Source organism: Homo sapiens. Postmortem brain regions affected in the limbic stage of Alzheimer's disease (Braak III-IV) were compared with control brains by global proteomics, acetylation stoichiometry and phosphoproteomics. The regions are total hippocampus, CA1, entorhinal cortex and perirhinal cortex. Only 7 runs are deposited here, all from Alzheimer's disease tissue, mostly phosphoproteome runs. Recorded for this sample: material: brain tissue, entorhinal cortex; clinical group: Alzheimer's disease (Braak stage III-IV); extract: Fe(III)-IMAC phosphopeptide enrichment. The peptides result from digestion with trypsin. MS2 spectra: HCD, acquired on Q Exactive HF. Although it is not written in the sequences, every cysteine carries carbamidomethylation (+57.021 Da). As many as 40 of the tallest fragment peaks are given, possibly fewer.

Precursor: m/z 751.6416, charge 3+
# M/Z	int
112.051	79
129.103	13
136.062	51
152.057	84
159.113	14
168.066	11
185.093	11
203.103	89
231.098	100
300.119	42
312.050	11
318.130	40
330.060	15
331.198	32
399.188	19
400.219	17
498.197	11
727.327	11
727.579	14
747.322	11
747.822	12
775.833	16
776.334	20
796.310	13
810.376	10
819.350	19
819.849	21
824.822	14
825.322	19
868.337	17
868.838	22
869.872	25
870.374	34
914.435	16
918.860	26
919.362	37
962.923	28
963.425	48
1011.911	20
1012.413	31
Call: TESVTSGPM[+15.9949]SPEGS[+79.9663]PSKS[+79.9663]PSK, probability 50% or TESVTSGPM[+15.9949]S[+79.9663]PEGSPSKS[+79.9663]PSK, probability 40%
These differ only in where the modification sits.
Source protein: Beta-adducin (ADD2, P35612) | Residues: 684-704 | Precursor neutral mass: 2251.903 Da
Fragment annotation for the leading candidate: {"129.103": "y1-H2O", "185.093": "int. SP", "203.103": "a2", "231.098": "b2", "300.119": "b3-H2O", "318.130": "b3", "331.198": "y3", "399.188": "b4-H2O", "400.219": "y4-H3PO4", "498.197": "y4", "747.322": "y14-H3PO4²⁺", "747.822": "y14-H3PO4²⁺ isotope", "775.833": "y15-H3PO4²⁺", "776.334": "y15-H3PO4²⁺ isotope", "796.310": "y14²⁺", "810.376": "y7", "819.350": "y16-H3PO4²⁺", "819.849": "y16-H3PO4²⁺ isotope", "824.822": "y15²⁺", "825.322": "y15²⁺ isotope", "868.337": "y16²⁺", "868.838": "y16²⁺ isotope", "869.872": "y17-H3PO4²⁺", "870.374": "y17-H3PO4²⁺ isotope", "918.860": "y17²⁺", "919.362": "y17²⁺ isotope", "962.923": "y19-H3PO4²⁺", "963.425": "y19-H3PO4²⁺ isotope", "1011.911": "y19²⁺", "1012.413": "y19²⁺ isotope"}